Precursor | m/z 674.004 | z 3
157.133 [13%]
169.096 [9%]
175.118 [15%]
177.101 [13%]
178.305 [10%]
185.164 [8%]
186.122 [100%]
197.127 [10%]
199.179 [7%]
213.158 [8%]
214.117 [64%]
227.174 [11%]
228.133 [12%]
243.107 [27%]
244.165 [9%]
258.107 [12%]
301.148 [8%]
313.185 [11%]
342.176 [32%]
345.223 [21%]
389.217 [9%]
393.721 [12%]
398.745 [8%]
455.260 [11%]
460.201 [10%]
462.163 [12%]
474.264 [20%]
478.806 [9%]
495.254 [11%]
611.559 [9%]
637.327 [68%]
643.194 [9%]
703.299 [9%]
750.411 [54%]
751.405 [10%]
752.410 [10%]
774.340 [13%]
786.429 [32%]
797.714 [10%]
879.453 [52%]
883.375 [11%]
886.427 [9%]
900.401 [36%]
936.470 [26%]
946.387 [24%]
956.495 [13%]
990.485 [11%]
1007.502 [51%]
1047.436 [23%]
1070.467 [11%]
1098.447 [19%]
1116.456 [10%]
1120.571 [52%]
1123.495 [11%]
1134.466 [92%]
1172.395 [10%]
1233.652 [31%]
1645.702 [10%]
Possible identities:
1. (+57.02)-GQVLNSDELQELYEGLR [moderate]
Precursor neutral mass: 2018.990 Da
Fragment ions: 637.327 y5, 750.411 y6, 879.453 y7, 1007.502 y8, 900.401 b8, 342.176 b3, 243.107 b2, 345.223 y3, 474.264 y4, 175.118 y1, 495.254 y8-H2O++, 990.485 y8-NH3, 883.375 b8-NH3, 455.260 b4

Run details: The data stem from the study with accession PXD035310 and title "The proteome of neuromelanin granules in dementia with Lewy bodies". Organism: Homo sapiens. Enzymatic digestion was performed using trypsin. Instrument = Orbitrap Fusion Lumos; fragmentation = HCD.